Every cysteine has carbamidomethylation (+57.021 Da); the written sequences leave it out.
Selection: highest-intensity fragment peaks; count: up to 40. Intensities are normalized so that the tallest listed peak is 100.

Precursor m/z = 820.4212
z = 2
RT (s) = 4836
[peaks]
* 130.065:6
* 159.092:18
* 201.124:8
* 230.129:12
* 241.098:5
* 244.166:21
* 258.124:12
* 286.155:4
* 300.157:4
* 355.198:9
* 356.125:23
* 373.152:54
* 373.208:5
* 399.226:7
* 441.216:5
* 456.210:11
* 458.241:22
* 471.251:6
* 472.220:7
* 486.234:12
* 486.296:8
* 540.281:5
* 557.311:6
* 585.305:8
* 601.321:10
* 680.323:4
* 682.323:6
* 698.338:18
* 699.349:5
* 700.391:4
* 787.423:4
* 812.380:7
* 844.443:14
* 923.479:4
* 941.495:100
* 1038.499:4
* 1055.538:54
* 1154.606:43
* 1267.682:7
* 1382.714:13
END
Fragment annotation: [(941.495, "y9"), (1055.538, "y10"), (373.152, "b3"), (1154.606, "y11"), (458.241, "a4"), (244.166, "y2"), (159.092, "imm. W"), (844.443, "y8"), (1382.714, "y13"), (258.124, "b2"), (486.234, "b4"), (230.129, "a2"), (456.210, "PGSVD internal"), (601.321, "y5"), (355.198, "y3-H2O"), (486.296, "y4"), (585.305, "b5"), (1267.682, "y12"), (399.226, "ADIV internal"), (471.251, "y9++"), (682.323, "b6-NH3"), (557.311, "a5"), (699.349, "b6"), (373.208, "y3"), (300.157, "ADI internal"), (923.479, "y9-H2O"), (700.391, "y6"), (787.423, "y7")]
Candidate: WADIVNPGSVDIEPK - 99%
Mods: none | Formula: C74H114N18O24 | Mass error: +1.5 ppm | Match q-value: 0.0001 | Precursor neutral mass: 1638.828 Da | Order not fixed by the main ion series: W1-A2, P14-K15

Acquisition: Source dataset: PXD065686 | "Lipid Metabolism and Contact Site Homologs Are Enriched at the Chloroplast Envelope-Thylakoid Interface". Source species: Lathyrus oleraceus. Sample details: material: chloroplast membrane fraction; extract: sucrose gradient membrane fraction, in-gel tryptic digest. Proteins were cut into peptides with trypsin. Analysis was carried out on Orbitrap Eclipse.